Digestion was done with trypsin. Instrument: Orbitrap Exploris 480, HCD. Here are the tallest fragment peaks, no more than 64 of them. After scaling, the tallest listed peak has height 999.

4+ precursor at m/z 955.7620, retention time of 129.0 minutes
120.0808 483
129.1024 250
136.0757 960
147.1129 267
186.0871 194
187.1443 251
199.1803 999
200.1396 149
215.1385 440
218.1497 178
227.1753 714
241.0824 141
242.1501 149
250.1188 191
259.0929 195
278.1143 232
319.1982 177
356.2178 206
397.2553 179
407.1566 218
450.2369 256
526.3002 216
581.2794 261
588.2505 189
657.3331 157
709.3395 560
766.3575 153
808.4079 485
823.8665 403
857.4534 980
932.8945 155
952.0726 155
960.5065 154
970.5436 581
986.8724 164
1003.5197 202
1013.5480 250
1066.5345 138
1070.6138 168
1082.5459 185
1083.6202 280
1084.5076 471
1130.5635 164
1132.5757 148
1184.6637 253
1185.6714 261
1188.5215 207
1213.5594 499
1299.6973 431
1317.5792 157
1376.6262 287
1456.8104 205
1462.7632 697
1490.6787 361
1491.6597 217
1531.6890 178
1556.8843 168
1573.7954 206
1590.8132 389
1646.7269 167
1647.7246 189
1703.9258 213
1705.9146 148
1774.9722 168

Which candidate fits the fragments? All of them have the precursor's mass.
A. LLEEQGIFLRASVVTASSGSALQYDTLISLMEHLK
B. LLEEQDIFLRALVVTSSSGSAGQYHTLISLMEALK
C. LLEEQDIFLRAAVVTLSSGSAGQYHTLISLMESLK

Option A.

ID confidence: very strong
Fragment assignments:
120.0808 → immonium F
129.1024 → y1-H2O
136.0757 → immonium Y
147.1129 → y1
186.0871 → internal QG
187.1443 → internal TL-CO
199.1803 → a2
215.1385 → internal TL
227.1753 → b2
241.0824 → internal EE-H2O
242.1501 → internal LQ
259.0929 → internal EE
356.2178 → b3
397.2553 → y3
407.1566 → internal QYD
526.3002 → y4
657.3331 → y5
857.4534 → y7
970.5436 → y8
1003.5197 → y18++
1082.5459 → y20++
1083.6202 → y9
1184.6637 → y10
1185.6714 → y10 isotope
1299.6973 → y11
1456.8104 → b13
1462.7632 → y12
1573.7954 → y13-NH3
1590.8132 → y13
1703.9258 → y14
1774.9722 → y15